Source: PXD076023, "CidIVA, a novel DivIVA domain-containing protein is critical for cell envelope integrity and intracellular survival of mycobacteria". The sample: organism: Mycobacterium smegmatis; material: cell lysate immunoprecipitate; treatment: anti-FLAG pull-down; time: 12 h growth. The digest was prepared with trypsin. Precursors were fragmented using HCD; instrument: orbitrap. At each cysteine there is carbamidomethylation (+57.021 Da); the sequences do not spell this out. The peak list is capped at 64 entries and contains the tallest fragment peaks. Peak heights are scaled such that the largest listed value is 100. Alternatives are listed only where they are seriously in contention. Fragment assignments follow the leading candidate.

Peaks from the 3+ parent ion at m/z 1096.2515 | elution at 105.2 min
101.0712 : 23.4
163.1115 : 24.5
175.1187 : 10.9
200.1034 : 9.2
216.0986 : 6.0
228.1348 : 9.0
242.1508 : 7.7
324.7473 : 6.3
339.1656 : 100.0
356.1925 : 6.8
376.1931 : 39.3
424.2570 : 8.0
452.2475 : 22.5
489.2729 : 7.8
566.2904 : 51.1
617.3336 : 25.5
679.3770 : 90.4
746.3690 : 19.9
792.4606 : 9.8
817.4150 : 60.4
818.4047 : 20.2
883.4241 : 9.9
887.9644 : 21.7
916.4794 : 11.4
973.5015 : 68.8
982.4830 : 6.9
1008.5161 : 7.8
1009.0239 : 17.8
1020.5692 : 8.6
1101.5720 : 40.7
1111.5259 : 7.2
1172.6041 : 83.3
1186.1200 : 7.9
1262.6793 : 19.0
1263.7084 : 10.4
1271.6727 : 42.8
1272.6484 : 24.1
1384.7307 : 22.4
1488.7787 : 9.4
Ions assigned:
175.1187: y1+
376.1931: y3+
489.2729: y4+
617.3336: y5+
746.3690: y6+
817.4150: y7+
916.4794: y8+
973.5015: y9+
1101.5720: y10+
1172.6041: y11+
1271.6727: y12+
1384.7307: y13+
339.1656: b3+
452.2475: b4+
566.2904: b5+
679.3770: b6+
792.4606: b7+
1020.5692: b9+
1488.7787: b13+
887.9644: b16++
1186.1200: b22++
1262.6793: b24-NH3++
200.1034: int. QA
216.0986: int. SQ
228.1348: int. VQ
242.1508: int. QL
356.1925: int. QLN
101.0712: immonium Q
What it could be: {"[-17.0265]-QVQLNILEVKNPESQAQLVAQGVAEQLSNR": "99%"}
Intensity explained: 85%
Cleavages seen: 20 of 29
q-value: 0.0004
Observed mass: 3285.733 Da